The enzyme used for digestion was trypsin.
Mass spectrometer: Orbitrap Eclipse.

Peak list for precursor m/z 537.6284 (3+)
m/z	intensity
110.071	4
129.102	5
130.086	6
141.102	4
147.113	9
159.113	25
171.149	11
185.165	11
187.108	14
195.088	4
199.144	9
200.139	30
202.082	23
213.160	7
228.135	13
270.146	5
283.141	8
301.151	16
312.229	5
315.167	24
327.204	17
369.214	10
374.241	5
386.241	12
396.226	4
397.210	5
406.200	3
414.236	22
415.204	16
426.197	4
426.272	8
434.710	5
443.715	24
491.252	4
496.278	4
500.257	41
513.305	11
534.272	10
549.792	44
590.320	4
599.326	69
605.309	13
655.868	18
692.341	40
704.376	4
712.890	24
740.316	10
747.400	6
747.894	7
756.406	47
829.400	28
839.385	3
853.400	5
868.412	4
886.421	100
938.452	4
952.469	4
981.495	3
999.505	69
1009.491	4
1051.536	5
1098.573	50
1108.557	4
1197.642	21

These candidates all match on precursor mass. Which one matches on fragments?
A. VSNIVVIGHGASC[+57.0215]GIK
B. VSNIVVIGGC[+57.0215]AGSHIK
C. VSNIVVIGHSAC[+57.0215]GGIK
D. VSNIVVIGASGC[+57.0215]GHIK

Answer: C (VSNIVVIGHSAC[+57.0215]GGIK). Count of matched b and y ions: 20 for A, 18 for B, 23 for C and 18 for D.

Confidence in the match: very high, 99%
Assignments: 886.421 (y9); 599.326 (y12++); 999.505 (y10); 1098.573 (y11); 756.406 (y15++); 549.792 (y11++); 500.257 (y10++); 692.341 (y7); 200.139 (internal NI-CO); 829.400 (y8); 159.113 (y3++); 443.715 (y9++); 712.890 (y14++); 315.167 (internal SNI); 202.082 (internal SN); 414.236 (b4); 1197.642 (y12); 655.868 (y13++); 327.204 (internal NIV); 415.204 (y8++); 301.151 (b3); 187.108 (b2); 605.309 (y6); 228.135 (internal NI); 386.241 (a4); 171.149 (internal VV-CO); 185.165 (internal IV-CO); 513.305 (b5); 534.272 (y5); 199.144 (internal VV); 147.113 (y1); 283.141 (b3-H2O); 426.272 (internal NIVV); 213.160 (internal IV); 747.894 (y15-NH3++); 747.400 (y15-H2O++); 130.086 (y1-NH3); 434.710 (y9-H2O++); 312.229 (internal IVV); 397.210 (b4-NH3); 129.102 (y1-H2O); 374.241 (y4); 590.320 (y12-H2O++); 704.376 (y14-NH3++); 491.252 (y10-H2O++); 868.412 (y9-H2O); 496.278 (b5-NH3); 110.071 (Imm-H); 396.226 (b4-H2O); 195.088 (internal GH); 406.200 (y8-H2O++); 981.495 (y10-H2O)